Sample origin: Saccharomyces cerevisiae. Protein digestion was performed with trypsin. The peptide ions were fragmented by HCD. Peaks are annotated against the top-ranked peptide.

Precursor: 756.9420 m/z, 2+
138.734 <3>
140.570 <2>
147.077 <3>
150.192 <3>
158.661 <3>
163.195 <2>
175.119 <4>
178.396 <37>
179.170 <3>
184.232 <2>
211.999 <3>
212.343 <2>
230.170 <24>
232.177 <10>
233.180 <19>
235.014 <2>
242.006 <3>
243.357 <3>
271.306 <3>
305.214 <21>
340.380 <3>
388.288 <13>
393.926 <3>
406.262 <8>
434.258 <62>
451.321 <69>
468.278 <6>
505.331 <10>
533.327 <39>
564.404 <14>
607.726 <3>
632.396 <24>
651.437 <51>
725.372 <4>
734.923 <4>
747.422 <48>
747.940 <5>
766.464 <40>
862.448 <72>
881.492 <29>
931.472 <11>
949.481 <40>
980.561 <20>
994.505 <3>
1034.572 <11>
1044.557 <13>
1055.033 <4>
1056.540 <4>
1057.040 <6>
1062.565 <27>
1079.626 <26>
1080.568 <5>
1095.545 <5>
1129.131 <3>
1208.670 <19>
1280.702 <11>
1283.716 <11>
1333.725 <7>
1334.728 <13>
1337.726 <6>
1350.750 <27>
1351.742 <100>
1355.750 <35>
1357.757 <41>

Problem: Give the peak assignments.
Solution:
451.321  y1
564.404  y2
651.437  y3
766.464  y4
881.492  y5
980.561  y6
1079.626  y7
434.258  b1
533.327  b2
632.396  b3
747.422  b4
862.448  b5
949.481  b6
1062.565  b7
931.472  b6-H2O
1044.557  b7-H2O
406.262  a1
505.331  a2
1034.572  a7
747.940  p-H2O^2
305.214  tag ion

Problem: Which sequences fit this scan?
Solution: (+304.21)-EVVDDSIK(+304.21)
Match probability: 0.99

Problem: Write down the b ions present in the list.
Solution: b1, b2, b3, b4, b5, b6 and b7.